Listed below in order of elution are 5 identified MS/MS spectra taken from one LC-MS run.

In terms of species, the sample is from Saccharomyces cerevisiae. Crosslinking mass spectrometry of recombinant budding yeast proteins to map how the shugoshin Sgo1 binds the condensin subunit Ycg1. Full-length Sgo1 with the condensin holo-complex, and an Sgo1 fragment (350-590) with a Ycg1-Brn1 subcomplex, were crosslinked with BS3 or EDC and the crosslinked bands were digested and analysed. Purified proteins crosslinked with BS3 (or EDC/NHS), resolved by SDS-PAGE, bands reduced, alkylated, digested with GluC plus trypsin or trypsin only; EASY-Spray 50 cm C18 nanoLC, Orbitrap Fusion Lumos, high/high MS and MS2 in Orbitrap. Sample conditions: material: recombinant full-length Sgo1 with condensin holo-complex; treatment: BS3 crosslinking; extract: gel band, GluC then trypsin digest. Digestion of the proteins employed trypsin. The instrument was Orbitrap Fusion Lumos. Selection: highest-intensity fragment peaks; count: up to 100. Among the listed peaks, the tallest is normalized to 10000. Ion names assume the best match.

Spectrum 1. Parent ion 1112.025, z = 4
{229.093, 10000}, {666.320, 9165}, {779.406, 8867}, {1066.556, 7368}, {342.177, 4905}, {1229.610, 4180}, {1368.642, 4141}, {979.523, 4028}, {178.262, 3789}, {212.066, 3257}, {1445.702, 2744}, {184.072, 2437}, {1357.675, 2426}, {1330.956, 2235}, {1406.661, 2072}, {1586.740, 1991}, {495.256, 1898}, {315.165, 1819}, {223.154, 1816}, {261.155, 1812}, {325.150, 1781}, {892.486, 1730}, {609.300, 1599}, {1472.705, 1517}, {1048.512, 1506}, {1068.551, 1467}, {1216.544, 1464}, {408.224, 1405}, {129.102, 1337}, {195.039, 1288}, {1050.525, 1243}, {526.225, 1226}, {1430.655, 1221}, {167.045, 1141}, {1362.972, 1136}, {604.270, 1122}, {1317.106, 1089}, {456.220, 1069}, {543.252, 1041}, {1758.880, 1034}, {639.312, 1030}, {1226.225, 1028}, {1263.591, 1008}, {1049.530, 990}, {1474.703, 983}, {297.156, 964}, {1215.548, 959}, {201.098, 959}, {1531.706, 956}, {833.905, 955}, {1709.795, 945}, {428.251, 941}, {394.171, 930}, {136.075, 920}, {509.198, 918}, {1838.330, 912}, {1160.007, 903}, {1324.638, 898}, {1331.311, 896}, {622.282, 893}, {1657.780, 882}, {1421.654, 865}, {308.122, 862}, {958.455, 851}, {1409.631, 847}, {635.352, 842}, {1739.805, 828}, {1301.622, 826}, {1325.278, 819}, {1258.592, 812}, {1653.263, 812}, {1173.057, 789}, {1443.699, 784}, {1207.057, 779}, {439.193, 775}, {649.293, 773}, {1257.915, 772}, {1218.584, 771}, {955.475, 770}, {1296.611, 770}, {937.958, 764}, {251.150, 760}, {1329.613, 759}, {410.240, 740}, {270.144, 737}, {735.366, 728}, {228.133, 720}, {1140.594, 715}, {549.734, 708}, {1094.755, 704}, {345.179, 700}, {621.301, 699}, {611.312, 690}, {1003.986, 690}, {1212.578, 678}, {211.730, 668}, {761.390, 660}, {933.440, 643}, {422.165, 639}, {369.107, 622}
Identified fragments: y2 +NK = 261.16, y3 +F = 408.22, y4 +S = 495.26, y5 +N = 609.30, y6 +G = 666.32, y7 +L = 779.41, y8 +I = 892.49, y9 +S = 979.52, y10 +S = 1066.56, y11 +Y = 1229.61, y12 +Q = 1357.68, y13 +D = 1472.71, y14 +N = 1586.74, y15 +A = 1657.78, y25^2 = 1409.63, y32^2 = 1838.33, y33^3 +I = 1263.59, b2 +NN = 229.09, b3 +L = 342.18, b4 +N = 456.22, b5 +S = 543.25, b10 = 1140.59, y1-H2O = 129.10, y6-NH3 = 649.29, y7-H2O = 761.39, y10-NH3 = 1049.53, y11-NH3 = 1212.58, b2-NH3 = 212.07, b3-NH3 = 325.15, b4-NH3 = 439.19, b5-NH3 = 526.23, b6-NH3 = 639.31, a2 = 201.10, internal-NL = 228.13, internal-LNS-H2O = 297.16, internal-LNS = 315.17, internal-TKD = 345.18, internal-LNSL = 428.25, immonium Y = 136.08, y10-NH3 iso1 = 1050.53
Match: NNLNSLIEEINERSETQTKDENNTANDQYSSILGNSFNK isolated at M+1
Confidence: highly likely, 90%
Other possibilities: none
Formula: C183H291N55O74
Calculated mass: 4443.0698 Da
Explained intensity: 58%
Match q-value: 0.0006
Taxon: Saccharomyces cerevisiae

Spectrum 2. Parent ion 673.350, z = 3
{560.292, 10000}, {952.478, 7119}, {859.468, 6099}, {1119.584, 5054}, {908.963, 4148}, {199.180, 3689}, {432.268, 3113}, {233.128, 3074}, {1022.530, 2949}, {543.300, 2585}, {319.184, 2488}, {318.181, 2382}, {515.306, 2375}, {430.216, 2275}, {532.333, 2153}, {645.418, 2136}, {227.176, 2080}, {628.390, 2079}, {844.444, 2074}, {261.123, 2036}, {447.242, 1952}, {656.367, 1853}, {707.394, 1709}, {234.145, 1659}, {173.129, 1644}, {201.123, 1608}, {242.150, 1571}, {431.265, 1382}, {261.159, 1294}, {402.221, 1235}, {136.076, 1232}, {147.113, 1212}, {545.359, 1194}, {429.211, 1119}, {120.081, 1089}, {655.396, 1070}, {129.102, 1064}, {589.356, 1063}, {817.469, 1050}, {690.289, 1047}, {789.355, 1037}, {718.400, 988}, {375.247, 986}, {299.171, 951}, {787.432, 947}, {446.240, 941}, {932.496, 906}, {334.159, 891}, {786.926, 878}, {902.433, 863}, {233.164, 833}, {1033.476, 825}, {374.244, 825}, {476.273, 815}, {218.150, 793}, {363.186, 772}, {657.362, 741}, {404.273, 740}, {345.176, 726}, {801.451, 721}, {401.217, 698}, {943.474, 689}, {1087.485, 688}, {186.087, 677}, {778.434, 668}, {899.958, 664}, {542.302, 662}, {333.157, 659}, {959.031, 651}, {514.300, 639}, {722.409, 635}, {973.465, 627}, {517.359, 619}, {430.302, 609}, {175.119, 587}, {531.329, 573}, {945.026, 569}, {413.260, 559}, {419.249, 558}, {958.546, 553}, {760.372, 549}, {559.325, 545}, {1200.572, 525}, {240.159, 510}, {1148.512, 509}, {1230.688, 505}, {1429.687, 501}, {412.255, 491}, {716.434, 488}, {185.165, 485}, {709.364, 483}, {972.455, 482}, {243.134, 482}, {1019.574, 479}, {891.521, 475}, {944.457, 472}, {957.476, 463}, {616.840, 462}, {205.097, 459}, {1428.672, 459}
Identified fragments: y1 +K = 147.11, y2 +S = 234.15, y3 +E = 363.19, y4 +I = 476.27, y5 +L = 589.36, y6 +E = 718.40, y7 +V = 817.47, y8 +D = 932.50, y12^2 = 722.41, y13^2 +E = 786.93, y14^2 +D = 844.44, y15^2 +E = 908.96, y16^2 +S = 952.48, b2 +LS = 201.12, b8 = 972.46, b10 +LD = 1200.57, b12 +VE = 1428.67, y1-H2O = 129.10, y3-H2O = 345.18, y15-H2O^2 = 899.96, y16-H2O^2 = 943.47, a2 = 173.13, y13^2 iso1 = 787.43, b8 iso1 = 973.47, b12 iso1 = 1429.69
Match: LSEDELRELDVELIESK isolated at M+1
Confidence: almost certain, 99%
Other possibilities: none
Formula: C86H145N21O34
Calculated mass: 2016.0263 Da
Explained intensity: 24%
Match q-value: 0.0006
Taxon: Saccharomyces cerevisiae

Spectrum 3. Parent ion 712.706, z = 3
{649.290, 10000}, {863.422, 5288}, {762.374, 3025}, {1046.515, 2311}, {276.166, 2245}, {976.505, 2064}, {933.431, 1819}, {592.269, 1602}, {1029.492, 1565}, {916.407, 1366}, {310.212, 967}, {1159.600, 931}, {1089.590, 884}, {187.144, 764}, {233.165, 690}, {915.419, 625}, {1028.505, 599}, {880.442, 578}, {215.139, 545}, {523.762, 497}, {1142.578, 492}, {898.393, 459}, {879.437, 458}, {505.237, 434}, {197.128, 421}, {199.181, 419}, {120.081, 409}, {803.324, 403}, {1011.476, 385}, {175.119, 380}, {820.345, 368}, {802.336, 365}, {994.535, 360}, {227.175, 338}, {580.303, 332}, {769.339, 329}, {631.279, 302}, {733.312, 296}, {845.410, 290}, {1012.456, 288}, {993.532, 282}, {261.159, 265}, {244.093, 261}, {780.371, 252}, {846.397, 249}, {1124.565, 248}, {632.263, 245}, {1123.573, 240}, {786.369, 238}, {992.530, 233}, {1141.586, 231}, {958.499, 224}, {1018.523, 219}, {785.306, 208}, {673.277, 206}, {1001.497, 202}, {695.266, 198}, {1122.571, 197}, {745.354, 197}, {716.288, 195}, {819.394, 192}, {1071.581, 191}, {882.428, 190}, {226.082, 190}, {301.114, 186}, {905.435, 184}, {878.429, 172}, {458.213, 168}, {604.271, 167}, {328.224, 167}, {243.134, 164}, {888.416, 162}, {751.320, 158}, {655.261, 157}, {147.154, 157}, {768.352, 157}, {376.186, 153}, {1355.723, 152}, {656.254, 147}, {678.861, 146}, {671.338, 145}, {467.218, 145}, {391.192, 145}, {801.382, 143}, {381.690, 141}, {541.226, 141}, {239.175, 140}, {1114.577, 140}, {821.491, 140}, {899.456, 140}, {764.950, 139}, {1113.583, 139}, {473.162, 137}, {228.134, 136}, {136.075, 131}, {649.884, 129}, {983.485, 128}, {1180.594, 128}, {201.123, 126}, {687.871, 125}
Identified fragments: y1 +R = 175.12, y2 +T = 276.17, y3 +D = 391.19, y4 +N = 505.24, y5 +S = 592.27, y6 +G = 649.29, y7 +L = 762.37, y7^2 = 381.69, y8 +T = 863.42, y9 +I = 976.51, y10 +L = 1089.59, b2 +FL = 261.16, b3 +D = 376.19, b5 +NN = 604.27, b6 +E = 733.31, b7 +S = 820.35, b8 +L = 933.43, b9 +I = 1046.52, b10 +L = 1159.60, y6-H2O = 631.28, y6-NH3 = 632.26, y7-NH3 = 745.35, y8-H2O = 845.41, y8-NH3 = 846.40, y9-H2O = 958.50, y10-H2O = 1071.58, b6-NH3 = 716.29, b7-H2O = 802.34, b7-NH3 = 803.32, b8-H2O = 915.42, b8-NH3 = 916.41, b9-H2O = 1028.51, b9-NH3 = 1029.49, b10-H2O = 1141.59, b10-NH3 = 1142.58, b12-H2O = 1355.72, a2 = 233.17, a8 = 905.44, a9 = 1018.52, internal-IT-CO = 187.14, internal-IT-H2O = 197.13, internal-LI-CO = 199.18, internal-SL = 201.12, internal-IT = 215.14, internal-NE-H2O = 226.08, internal-LI = 227.18, internal-NE = 244.09, internal-LIT-H2O = 310.21, internal-LIT = 328.22, internal-DNNE = 473.16, immonium F = 120.08
Match: FLDNNESLILITLGSNDTR isolated at M+1
Confidence: almost certain, 99%
Other possibilities: none
Formula: C92H151N25O33
Calculated mass: 2134.0906 Da
Explained intensity: 81%
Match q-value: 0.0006
Taxon: Saccharomyces cerevisiae

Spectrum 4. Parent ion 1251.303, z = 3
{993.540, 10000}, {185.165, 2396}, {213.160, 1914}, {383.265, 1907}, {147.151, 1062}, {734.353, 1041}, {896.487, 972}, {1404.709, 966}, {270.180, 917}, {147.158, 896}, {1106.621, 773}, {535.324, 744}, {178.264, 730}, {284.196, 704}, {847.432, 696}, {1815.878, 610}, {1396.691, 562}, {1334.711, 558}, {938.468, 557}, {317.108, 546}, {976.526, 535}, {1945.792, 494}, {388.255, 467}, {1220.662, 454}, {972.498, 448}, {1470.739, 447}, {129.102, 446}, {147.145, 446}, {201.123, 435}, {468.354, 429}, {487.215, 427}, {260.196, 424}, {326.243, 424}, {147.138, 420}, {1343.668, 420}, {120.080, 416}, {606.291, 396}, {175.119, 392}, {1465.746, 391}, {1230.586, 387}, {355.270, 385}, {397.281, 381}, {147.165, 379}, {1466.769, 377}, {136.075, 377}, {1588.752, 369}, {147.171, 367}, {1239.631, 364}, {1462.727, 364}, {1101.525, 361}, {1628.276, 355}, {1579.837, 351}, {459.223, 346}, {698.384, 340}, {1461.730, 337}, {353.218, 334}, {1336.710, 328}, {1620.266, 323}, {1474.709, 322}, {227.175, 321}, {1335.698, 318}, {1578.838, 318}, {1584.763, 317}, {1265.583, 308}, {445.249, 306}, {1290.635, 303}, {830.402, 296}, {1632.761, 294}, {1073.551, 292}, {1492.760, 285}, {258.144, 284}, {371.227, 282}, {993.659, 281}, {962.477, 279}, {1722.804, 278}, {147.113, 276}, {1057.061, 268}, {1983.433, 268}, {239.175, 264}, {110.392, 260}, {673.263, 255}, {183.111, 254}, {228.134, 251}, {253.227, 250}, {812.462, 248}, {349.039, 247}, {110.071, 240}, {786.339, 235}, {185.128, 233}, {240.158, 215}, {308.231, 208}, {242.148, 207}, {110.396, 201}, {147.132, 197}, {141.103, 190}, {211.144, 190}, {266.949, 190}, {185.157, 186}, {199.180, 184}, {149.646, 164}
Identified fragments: y1 +K = 147.11, y2 +L = 260.20, y3 +Q = 388.26, y4 +F = 535.32, y5 +Y = 698.38, y7 +PT = 896.49, y8 +P = 993.54, y9 +L = 1106.62, y10 +N = 1220.66, y11 +N = 1334.71, y12 +M = 1465.75, y13 +L = 1578.84, y23^2 = 1404.71, y26^2 +NDM = 1584.76, y27^2 +S = 1628.28, b2 +VI = 213.16, b3 +L = 326.24, b4 +G = 383.27, y1-H2O = 129.10, y3-NH3 = 371.23, b3-H2O = 308.23, a2 = 185.17, a4 = 355.27, internal-IS-H2O = 183.11, internal-IL-CO = 199.18, internal-IS = 201.12, internal-LP = 211.14, internal-IL = 227.18, internal-NL = 228.13, internal-QL = 242.15, internal-GIS = 258.14, internal-ILG = 284.20, internal-SND = 317.11, internal-ILGI = 397.28, internal-PPTY = 459.22, internal-PPTYF = 606.29, internal-PPTYFQ = 734.35, immonium H = 110.07, immonium F = 120.08, immonium Y = 136.08, y13 iso1 = 1579.84
Match: VILGISNDMPSFLIENHYELMNNLPPTYFQLK isolated at M+1
Confidence: almost certain, 99%
Other possibilities: none
Formula: C173H264N40O49S2
Calculated mass: 3749.8837 Da
Explained intensity: 59%
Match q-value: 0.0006
Taxon: Saccharomyces cerevisiae

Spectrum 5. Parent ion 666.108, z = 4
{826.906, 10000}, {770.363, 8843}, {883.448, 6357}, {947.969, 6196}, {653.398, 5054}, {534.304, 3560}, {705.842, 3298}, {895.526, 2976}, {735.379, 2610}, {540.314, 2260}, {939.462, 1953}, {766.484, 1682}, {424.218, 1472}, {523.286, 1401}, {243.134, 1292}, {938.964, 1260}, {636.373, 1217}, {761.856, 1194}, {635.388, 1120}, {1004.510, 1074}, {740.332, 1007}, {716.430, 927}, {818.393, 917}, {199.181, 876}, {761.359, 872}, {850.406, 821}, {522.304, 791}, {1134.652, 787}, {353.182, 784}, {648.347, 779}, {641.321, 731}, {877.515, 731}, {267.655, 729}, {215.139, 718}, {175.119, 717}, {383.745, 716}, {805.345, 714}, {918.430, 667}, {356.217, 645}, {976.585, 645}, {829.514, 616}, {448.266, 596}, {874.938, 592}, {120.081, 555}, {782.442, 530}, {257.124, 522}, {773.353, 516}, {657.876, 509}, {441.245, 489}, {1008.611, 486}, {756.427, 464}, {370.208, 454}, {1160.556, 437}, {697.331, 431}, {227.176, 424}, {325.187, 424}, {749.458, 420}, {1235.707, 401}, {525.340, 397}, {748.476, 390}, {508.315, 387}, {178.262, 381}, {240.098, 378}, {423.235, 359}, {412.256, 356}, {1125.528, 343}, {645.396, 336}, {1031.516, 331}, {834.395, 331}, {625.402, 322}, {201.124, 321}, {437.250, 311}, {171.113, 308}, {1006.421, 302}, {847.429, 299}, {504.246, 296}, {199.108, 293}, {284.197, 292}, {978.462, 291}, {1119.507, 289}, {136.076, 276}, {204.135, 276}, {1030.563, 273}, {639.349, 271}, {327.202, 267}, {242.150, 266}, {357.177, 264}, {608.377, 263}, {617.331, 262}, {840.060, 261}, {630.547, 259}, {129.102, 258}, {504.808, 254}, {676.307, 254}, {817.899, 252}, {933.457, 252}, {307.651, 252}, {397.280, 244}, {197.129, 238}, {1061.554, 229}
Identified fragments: y1 +R = 175.12, y3 +YV = 437.25, y4 +P = 534.30, y4^2 = 267.66, y5 +N = 648.35, y6 +S = 735.38, y7 +D = 850.41, y8 +Q = 978.46, y9 +F = 1125.53, y10^2 +R = 641.32, y11^2 +E = 705.84, y12^2 +E = 770.36, y13^2 +L = 826.91, y14^2 +L = 883.45, y15^2 +E = 947.97, y16^2 +I = 1004.51, b2 +QQ = 257.12, b3 +I = 370.21, b4 +A = 441.25, b5 +V = 540.31, b6 +L = 653.40, b7 +I = 766.48, b8 +E = 895.53, b9 +L = 1008.61, y11-NH3^2 = 697.33, y12-H2O^2 = 761.36, y12-NH3^2 = 761.86, y13-H2O^2 = 817.90, y13-NH3^2 = 818.39, y14-NH3^2 = 874.94, y15-H2O^2 = 938.96, y15-NH3^2 = 939.46, b2-NH3 = 240.10, b3-NH3 = 353.18, b4-H2O = 423.24, b4-NH3 = 424.22, b5-H2O = 522.30, b5-NH3 = 523.29, b6-H2O = 635.39, b6-NH3 = 636.37, b7-H2O = 748.48, b7-NH3 = 749.46, b8-H2O = 877.52, a6 = 625.40, internal-AV = 171.11, internal-LI-CO = 199.18, internal-IE-CO = 215.14, internal-LI = 227.18, internal-QI = 242.15, internal-IE = 243.13, internal-IAV = 284.20, internal-LIE = 356.22, internal-IAVL = 397.28, internal-QIAV = 412.26, immonium F = 120.08, immonium Y = 136.08
Match: QQIAVLIELLEERFQDSNPYVR isolated at M+1
Confidence: almost certain, 99%
Other possibilities: none
Formula: C119H190N32O37
Calculated mass: 2659.3970 Da
Explained intensity: 82%
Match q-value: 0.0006
Taxon: Saccharomyces cerevisiae